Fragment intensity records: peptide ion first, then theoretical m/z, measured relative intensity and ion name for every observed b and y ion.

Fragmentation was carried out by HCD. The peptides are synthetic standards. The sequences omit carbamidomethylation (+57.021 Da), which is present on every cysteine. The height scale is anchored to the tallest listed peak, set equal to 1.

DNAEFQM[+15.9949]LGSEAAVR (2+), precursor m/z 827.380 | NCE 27
• 175.1190 [0.20] (y1)
• 230.0771 [0.54] (b2)
• 274.1874 [0.14] (y2)
• 301.1143 [0.47] (b3)
• 345.2245 [0.19] (y3)
• 416.2616 [0.22] (y4)
• 430.1569 [0.40] (b4)
• 475.2422 [0.02] (y9^2)
• 539.2715 [0.07] (y10^2)
• 545.3042 [0.12] (y5)
• 577.2253 [0.12] (b5)
• 612.8057 [0.13] (y11^2)
• 632.3362 [0.20] (y6)
• 677.3270 [0.02] (y12^2)
• 689.3577 [1.00] (y7)
• 705.2839 [0.06] (b6)
• 712.8456 [0.04] (y13^2)
• 802.4418 [0.50] (y8)
• 852.3193 [0.09] (b7)
• 949.4772 [0.44] (y9)
• 965.4033 [0.04] (b8)
• 1077.5358 [0.37] (y10)
• 1224.6041 [0.37] (y11)
• 1353.6467 [0.10] (y12)
• 1424.6838 [0.02] (y13)

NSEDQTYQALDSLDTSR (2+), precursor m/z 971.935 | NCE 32
• 175.1190 [0.21] (y1)
• 202.0822 [0.33] (b2)
• 262.1510 [0.13] (y2)
• 331.1248 [0.23] (b3)
• 363.1987 [0.57] (y3)
• 446.1518 [0.22] (b4)
• 478.2256 [0.27] (y4)
• 574.2103 [0.09] (b5)
• 591.3097 [0.09] (y5)
• 675.2580 [0.10] (b6)
• 678.3417 [0.91] (y6)
• 793.3687 [0.58] (y7)
• 838.3214 [0.04] (b7)
• 906.4527 [0.59] (y8)
• 977.4898 [1.00] (y9)
• 1105.5483 [0.68] (y10)
• 1268.6117 [0.72] (y11)
• 1369.6594 [0.49] (y12)
• 1497.7180 [0.10] (y13)
• 1612.7449 [0.19] (y14)

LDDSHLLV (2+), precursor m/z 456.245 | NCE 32
• 118.0863 [0.19] (y1)
• 229.1183 [0.17] (b2)
• 231.1703 [0.09] (y2)
• 284.6217 [0.05] (b5^2)
• 341.1638 [0.03] (b6^2)
• 344.1452 [0.01] (b3)
• 481.3133 [0.06] (y4)
• 568.2361 [1.00] (b5)
• 681.3203 [0.61] (b6)
• 683.3723 [0.09] (y6)
• 794.4043 [0.06] (b7)
• 798.3992 [0.21] (y7)

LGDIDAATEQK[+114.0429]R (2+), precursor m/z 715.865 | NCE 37
• 171.1128 [0.14] (b2)
• 175.1190 [0.19] (y1)
• 286.1397 [0.86] (b3)
• 417.2568 [0.06] (y2)
• 514.2507 [0.04] (b5)
• 545.3154 [0.17] (y3)
• 674.3580 [0.17] (y4)
• 775.4057 [0.66] (y5)
• 846.4428 [0.62] (y6)
• 917.4799 [0.69] (y7)
• 1014.4738 [0.09] (b10)
• 1032.5068 [1.00] (y8)
• 1145.5909 [0.13] (y9)
• 1260.6179 [0.04] (y10)
• 1317.6393 [0.07] (y11)

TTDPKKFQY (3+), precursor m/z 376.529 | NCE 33
• 182.0812 [0.72] (y1)
• 203.1026 [0.20] (b2)
• 310.1397 [0.12] (y2)
• 318.1296 [0.20] (b3)
• 405.7291 [1.00] (y6^2)
• 457.2082 [0.12] (y3)
• 585.3031 [0.39] (y4)
• 713.3981 [0.64] (y5)
• 810.4509 [0.13] (y6)

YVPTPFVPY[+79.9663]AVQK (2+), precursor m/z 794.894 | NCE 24
• 263.1390 [0.07] (b2)
• 461.2395 [0.03] (b4)
• 564.7781 [0.52] (y9^2)
• 615.3019 [0.03] (y10^2)
• 663.8283 [1.00] (y11^2)
• 705.3607 [0.01] (b6)
• 713.3625 [0.02] (y12^2)
• 785.3593 [0.24] (y6)
• 804.4291 [0.03] (b7)
• 884.4277 [0.05] (y7)
• 1031.4962 [0.02] (y8)
• 1128.5490 [0.21] (y9)
• 1229.5966 [0.02] (y10)
• 1326.6494 [0.09] (y11)

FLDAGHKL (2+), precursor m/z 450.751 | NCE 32
• 132.1019 [0.10] (y1)
• 260.1969 [0.18] (y2)
• 261.1598 [0.21] (b2)
• 320.6743 [0.04] (y6^2)
• 376.1867 [0.12] (b3)
• 377.2163 [0.08] (y7^2)
• 397.2558 [0.15] (y3)
• 454.2773 [0.12] (y4)
• 525.3143 [0.27] (y5)
• 640.3413 [1.00] (y6)
• 753.4254 [0.32] (y7)

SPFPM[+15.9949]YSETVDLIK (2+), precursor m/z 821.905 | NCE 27
• 147.1128 [0.07] (y1)
• 185.0921 [0.17] (b2)
• 260.1969 [0.06] (y2)
• 332.1605 [0.18] (b3)
• 373.2809 [0.05] (y3)
• 429.2133 [0.02] (b4)
• 488.3079 [0.03] (y4)
• 576.2487 [0.02] (b5)
• 607.8023 [0.02] (y10^2)
• 656.3287 [1.00] (y11^2)
• 688.4240 [0.03] (y6)
• 729.8629 [0.36] (y12^2)
• 739.3120 [0.02] (b6)
• 778.3893 [0.05] (y13^2)
• 817.4666 [0.02] (y7)
• 904.4986 [0.08] (y8)
• 955.3866 [0.02] (b8)
• 1056.4343 [0.01] (b9)
• 1067.5619 [0.09] (y9)
• 1214.5973 [0.04] (y10)
• 1270.5297 [0.06] (b11)
• 1311.6500 [0.30] (y11)
• 1383.6136 [0.03] (b12)
• 1458.7185 [0.04] (y12)
• 1496.6978 [0.01] (b13)

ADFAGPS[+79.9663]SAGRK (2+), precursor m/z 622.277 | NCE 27
• 147.1128 [0.26] (y1)
• 187.0713 [0.10] (b2)
• 334.1397 [1.00] (b3)
• 391.6815 [0.16] (y7^2)
• 405.1768 [0.27] (b4)
• 420.1922 [0.54] (y8^2)
• 431.2725 [0.16] (y4)
• 455.7108 [0.46] (y9^2)
• 462.1983 [0.26] (b5)
• 529.2449 [0.93] (y10^2)
• 586.7584 [0.18] (y11^2)
• 782.3557 [0.46] (y7)
• 839.3771 [0.94] (y8)
• 910.4142 [0.34] (y9)
• 1057.4827 [0.08] (y10)

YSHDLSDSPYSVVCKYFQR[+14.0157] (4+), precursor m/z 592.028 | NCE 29
• 189.1346 [0.05] (y1)
• 388.1616 [0.04] (b3)
• 409.6694 [0.07] (b7^2)
• 453.1854 [0.15] (b8^2)
• 458.2289 [0.06] (y6^2)
• 464.2616 [0.08] (y3)
• 487.5833 [0.90] (y11^3)
• 501.7118 [0.07] (b9^2)
• 503.1885 [0.07] (b4)
• 507.7631 [0.29] (y7^2)
• 516.5940 [0.04] (y12^3)
• 557.2973 [0.19] (y8^2)
• 600.8134 [1.00] (y9^2)
• 616.2725 [0.07] (b5)
• 627.3250 [0.23] (y4)
• 682.3450 [0.93] (y10^2)
• 703.3046 [0.08] (b6)
• 730.8714 [0.89] (y11^2)
• 755.4199 [0.17] (y5)
• 774.3874 [0.18] (y12^2)
• 818.3315 [0.26] (b7)
• 905.3635 [0.43] (b8)
• 915.4506 [0.19] (y6)
• 1014.5189 [0.08] (y7)

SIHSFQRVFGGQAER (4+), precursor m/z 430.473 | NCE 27
• 175.1190 [0.26] (y1)
• 188.1030 [0.06] (y3^2)
• 201.1234 [0.09] (b2)
• 252.1323 [0.02] (y4^2)
• 286.1523 [0.11] (b7^3)
• 304.1616 [0.37] (y2)
• 319.1751 [0.05] (b8^3)
• 338.1823 [0.17] (b3)
• 368.1979 [0.03] (b9^3)
• 375.1987 [1.00] (y3)
• 387.2051 [0.06] (b10^3)
• 406.2122 [0.03] (b11^3)
• 425.2143 [0.06] (b4)
• 428.7249 [0.34] (b7^2)
• 478.2591 [0.42] (b8^2)
• 503.2572 [0.06] (y4)
• 506.9235 [0.03] (y13^3)
• 510.2727 [0.02] (y9^2)
• 551.7933 [0.22] (b9^2)
• 574.3020 [0.02] (y10^2)
• 580.3040 [0.39] (b10^2)
• 608.8147 [0.49] (b11^2)
• 672.8440 [0.09] (b12^2)
• 955.5108 [0.03] (b8)

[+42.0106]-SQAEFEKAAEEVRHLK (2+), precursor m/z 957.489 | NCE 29
• 258.1085 [0.23] (b2)
• 260.1969 [0.06] (y2)
• 329.1456 [0.76] (b3)
• 397.2558 [0.18] (y3)
• 458.1881 [0.73] (b4)
• 553.3569 [0.22] (y4)
• 590.8435 [0.16] (y10^2)
• 605.2566 [0.28] (b5)
• 652.4253 [0.30] (y5)
• 655.3647 [0.10] (y11^2)
• 728.8990 [0.26] (y12^2)
• 734.2991 [0.10] (b6)
• 759.3652 [0.07] (b13^2)
• 781.4679 [0.21] (y6)
• 793.4203 [0.21] (y13^2)
• 827.8947 [0.25] (b14^2)
• 828.9388 [0.18] (y14^2)
• 884.4366 [1.00] (b15^2)
• 892.9681 [0.21] (y15^2)
• 910.5105 [0.27] (y7)
• 933.4312 [0.22] (b8)
• 981.5476 [0.54] (y8)
• 1004.4683 [0.09] (b9)
• 1052.5847 [0.80] (y9)
• 1133.5110 [0.05] (b10)
• 1180.6797 [0.39] (y10)
• 1309.7223 [0.28] (y11)
• 1456.7906 [0.18] (y12)
• 1517.7230 [0.08] (b13)
• 1585.8333 [0.10] (y13)
• 1656.8704 [0.05] (y14)

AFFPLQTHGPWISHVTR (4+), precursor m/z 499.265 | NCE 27
• 175.1190 [0.01] (y1)
• 219.1128 [0.21] (b2)
• 256.6506 [0.02] (y4^2)
• 276.1666 [0.02] (y2)
• 300.1666 [0.03] (y5^2)
• 366.1812 [0.02] (b3)
• 375.2350 [0.03] (y3)
• 473.5811 [0.01] (y12^3)
• 498.2747 [0.03] (y8^2)
• 511.2758 [0.10] (y13^3)
• 512.2939 [0.05] (y4)
• 526.7855 [0.08] (y9^2)
• 543.6267 [1.00] (y14^3)
• 592.6495 [0.64] (y15^3)
• 595.3149 [0.07] (y10^2)
• 599.3260 [0.12] (y5)
• 645.8387 [0.08] (y11^2)
• 709.8680 [0.11] (y12^2)
• 712.4100 [0.04] (y6)
• 766.4100 [0.15] (y13^2)
• 814.9364 [0.11] (y14^2)
• 898.4894 [0.02] (y7)
• 995.5421 [0.02] (y8)
• 1052.5636 [0.04] (y9)

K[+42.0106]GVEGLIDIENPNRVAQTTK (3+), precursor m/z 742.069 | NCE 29
• 147.1128 [0.12] (y1)
• 228.1343 [0.69] (b2)
• 248.1605 [0.13] (y2)
• 327.2027 [0.88] (b3)
• 349.2082 [0.14] (y3)
• 456.2453 [0.28] (b4)
• 459.2618 [0.01] (y8^2)
• 477.2667 [0.05] (y4)
• 507.7882 [0.06] (y9^2)
• 513.2667 [0.04] (b5)
• 548.3038 [0.08] (y5)
• 564.8096 [0.14] (y10^2)
• 626.3508 [0.08] (b6)
• 629.3309 [0.08] (y11^2)
• 647.3723 [0.01] (y6)
• 685.8730 [0.35] (y12^2)
• 739.4349 [0.04] (b7)
• 743.3864 [0.36] (y13^2)
• 799.9285 [0.49] (y14^2)
• 854.4618 [0.05] (b8)
• 856.4705 [0.22] (y15^2)
• 884.9813 [1.00] (y16^2)
• 917.5163 [0.01] (y8)
• 949.5025 [0.97] (y17^2)
• 967.5459 [0.02] (b9)
• 999.0367 [0.39] (y18^2)
• 1014.5691 [0.18] (y9)
• 1027.5475 [0.55] (y19^2)
• 1128.6119 [0.11] (y10)
• 1257.6545 [0.09] (y11)
• 1370.7386 [0.04] (y12)
• 1421.7271 [0.03] (b13)
• 1485.7656 [0.08] (y13)